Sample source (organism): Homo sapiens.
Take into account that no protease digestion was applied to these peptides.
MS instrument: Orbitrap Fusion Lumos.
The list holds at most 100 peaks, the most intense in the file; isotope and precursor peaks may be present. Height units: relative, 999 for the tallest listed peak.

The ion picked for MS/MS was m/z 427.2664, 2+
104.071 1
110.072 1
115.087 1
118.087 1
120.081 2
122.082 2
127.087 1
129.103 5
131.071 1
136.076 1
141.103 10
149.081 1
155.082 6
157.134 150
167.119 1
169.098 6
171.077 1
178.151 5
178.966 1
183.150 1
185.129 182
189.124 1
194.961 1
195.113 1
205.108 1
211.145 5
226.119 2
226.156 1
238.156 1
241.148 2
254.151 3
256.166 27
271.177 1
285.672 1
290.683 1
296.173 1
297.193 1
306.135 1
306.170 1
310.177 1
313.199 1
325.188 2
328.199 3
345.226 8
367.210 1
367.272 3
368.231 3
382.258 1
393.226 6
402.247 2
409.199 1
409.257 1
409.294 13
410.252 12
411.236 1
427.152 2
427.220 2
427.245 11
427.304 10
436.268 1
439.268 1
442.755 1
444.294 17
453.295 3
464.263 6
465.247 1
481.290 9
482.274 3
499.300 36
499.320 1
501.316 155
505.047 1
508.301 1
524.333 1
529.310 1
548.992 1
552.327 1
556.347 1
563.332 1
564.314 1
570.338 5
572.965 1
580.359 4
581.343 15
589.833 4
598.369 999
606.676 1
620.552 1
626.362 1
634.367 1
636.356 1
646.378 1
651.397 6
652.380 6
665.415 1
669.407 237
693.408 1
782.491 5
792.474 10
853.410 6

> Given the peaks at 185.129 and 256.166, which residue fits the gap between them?
The separation is 71.037, consistent with alanine (A) at residue mass 71.037.

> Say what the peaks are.
y1 (118.087), y2 (189.124), y3 (345.226), y4 (444.294), y5 (501.316), y6 (598.369), y7 (669.407), y8 (782.491), b2 (185.129), b3 (256.166), b7 (665.415), y3-17 (328.199), y6-17 (581.343), y7-17 (652.380), b2-18 (167.119), b3-18 (238.156), a2 (157.134), int. PG-28 (127.087), int. AP-28 (141.103), int. PG (155.082), int. AP (169.098), int. APG (226.119), int. PGV (254.151), int. GVR (313.199), int. APGV (325.188), int. PGVR (410.252), int. PGVRA (481.290)

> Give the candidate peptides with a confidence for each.
ALAPGVRAV
Est. probability: 0.99
Close rivals: nothing close

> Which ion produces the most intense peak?
What appears at m/z 598.369 is y6, namely the last 6 residues (PGVRAV), charge 1+.

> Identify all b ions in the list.
b2, b3 and b7.